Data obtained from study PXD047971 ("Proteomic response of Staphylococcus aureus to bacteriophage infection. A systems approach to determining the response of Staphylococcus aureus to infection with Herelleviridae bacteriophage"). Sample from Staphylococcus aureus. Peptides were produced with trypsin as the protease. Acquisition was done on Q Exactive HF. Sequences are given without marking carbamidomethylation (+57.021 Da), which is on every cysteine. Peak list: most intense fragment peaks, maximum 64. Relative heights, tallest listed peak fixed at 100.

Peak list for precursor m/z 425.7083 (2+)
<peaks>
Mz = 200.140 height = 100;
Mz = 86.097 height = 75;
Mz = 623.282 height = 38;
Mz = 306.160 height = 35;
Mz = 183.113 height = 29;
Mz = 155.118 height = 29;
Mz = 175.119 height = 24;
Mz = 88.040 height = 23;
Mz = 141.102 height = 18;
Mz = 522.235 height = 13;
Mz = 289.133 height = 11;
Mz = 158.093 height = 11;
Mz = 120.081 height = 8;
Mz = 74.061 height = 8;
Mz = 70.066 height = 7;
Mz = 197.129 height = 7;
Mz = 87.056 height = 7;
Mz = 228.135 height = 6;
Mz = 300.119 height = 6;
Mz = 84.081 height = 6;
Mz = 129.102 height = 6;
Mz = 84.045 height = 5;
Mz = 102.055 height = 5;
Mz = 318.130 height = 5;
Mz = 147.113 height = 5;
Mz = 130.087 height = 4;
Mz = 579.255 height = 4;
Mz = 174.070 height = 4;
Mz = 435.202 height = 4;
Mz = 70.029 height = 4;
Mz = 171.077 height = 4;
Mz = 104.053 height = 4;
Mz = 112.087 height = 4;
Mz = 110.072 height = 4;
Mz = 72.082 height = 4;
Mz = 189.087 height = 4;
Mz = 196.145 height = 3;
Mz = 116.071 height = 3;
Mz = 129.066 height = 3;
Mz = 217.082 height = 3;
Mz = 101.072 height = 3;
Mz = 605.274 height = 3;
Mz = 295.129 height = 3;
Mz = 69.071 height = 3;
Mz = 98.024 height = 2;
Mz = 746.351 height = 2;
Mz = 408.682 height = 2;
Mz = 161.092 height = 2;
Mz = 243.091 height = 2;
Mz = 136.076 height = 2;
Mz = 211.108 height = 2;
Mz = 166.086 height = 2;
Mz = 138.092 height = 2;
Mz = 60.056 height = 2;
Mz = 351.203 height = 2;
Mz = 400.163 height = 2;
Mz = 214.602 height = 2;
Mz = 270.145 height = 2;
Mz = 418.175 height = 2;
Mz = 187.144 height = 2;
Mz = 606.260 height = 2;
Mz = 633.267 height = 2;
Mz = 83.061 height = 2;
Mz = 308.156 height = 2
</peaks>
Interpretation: NITSEMR
Certainty: 99%
Elemental formula: C33H59N11O13S
Calculated mass: 849.4015 Da
Error: +0.7 ppm
Cleavages seen: 5 of 6
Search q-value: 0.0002
Precursor neutral mass: 849.402 Da
Peak assignments: 175.12 [y1], 306.16 [y2], 435.20 [y3], 522.24 [y4], 623.28 [y5], 228.14 [b2], 158.09 [y1-NH3], 289.13 [y2-NH3], 418.18 [y3-NH3], 605.27 [y5-H2O], 606.26 [y5-NH3], 211.11 [b2-NH3], 87.06 [a1], 200.14 [a2], 161.09 [int TS-CO], 171.08 [int TS-H2O], 189.09 [int TS], 217.08 [int SE], 300.12 [int TSE-H2O], 318.13 [int TSE], 74.06 [imm T], 84.05 [imm E-H2O], 86.10 [imm L/I], 102.06 [imm E], 104.05 [imm M], 112.09 [imm R-NH3]